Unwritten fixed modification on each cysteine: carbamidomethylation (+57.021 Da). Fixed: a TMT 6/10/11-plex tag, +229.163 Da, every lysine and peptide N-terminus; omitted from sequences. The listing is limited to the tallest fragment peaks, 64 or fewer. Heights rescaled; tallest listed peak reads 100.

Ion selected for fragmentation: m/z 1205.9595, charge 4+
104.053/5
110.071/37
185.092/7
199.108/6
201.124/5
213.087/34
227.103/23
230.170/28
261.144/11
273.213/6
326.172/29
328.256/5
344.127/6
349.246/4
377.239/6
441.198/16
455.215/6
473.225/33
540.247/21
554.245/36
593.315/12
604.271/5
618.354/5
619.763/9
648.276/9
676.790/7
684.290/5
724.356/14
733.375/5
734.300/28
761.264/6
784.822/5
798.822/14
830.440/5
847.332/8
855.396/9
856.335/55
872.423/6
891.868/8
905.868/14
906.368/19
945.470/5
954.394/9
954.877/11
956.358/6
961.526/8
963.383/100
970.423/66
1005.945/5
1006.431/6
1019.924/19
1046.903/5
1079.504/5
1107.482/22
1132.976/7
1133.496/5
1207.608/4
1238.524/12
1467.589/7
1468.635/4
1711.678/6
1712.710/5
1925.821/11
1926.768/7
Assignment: FSEMMDHMGGDEDADLPEVDGADDDS(+79.97)QDS(+79.97)DDEKMPDLE
P(correct): 90%
Could also be: none in contention
Theoretical neutral mass: 4819.8250 Da; Precursor mass error: -3.3 ppm; Bond coverage: 16 of 37; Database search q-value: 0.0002; Taxon: Rattus norvegicus; Neutral mass: 4819.809 Da
Assignments: 261.144 y(2) +LE | 473.225 y(4) +PD | 604.271 y(5) +M | 961.526 y(6) +K | 377.239 b(1) +F | 593.315 b(3) +SE | 724.356 b(4) +M | 855.396 b(5) +M | 970.423 b(6) +D | 1107.482 b(7) +H | 554.245 b(7) 2+ | 1238.524 b(8) +M | 619.763 b(8) 2+ | 648.276 b(9) 2+ +G | 676.790 b(10) 2+ +G | 1467.589 b(11) +D | 734.300 b(11) 2+ | 798.822 b(12) 2+ +E | 1711.678 b(13) +D | 856.335 b(13) 2+ | 455.215 y(4)-H2O | 1712.710 y(12)-H2O | 847.332 b(13)-H2O 2+ | 349.246 a(1) | 185.092 PD-CO internal | 199.108 PE-CO internal | 213.087 PD internal | 227.103 PE internal | 326.172 DLP internal | 344.127 MPD internal | 441.198 PEVD internal | 618.354 EKM internal | 733.375 DEKM internal | 104.053 immonium M | 110.071 immonium H | 230.170 tag ion

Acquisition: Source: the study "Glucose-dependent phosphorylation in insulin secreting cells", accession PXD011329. Taxonomy: Rattus norvegicus. Sample conditions: strain: INS-1E; material: cell lysate; medium: Krebs-Ringer bicarbonate HEPES buffer; extract: TiO2 phosphopeptide-enriched; multiplexed conditions: high glucose 16.7 mM and low glucose 2.5 mM at 5, 30 and 60 min. The peptides result from digestion with trypsin. Tandem mass spectra were obtained on LTQ Orbitrap Elite.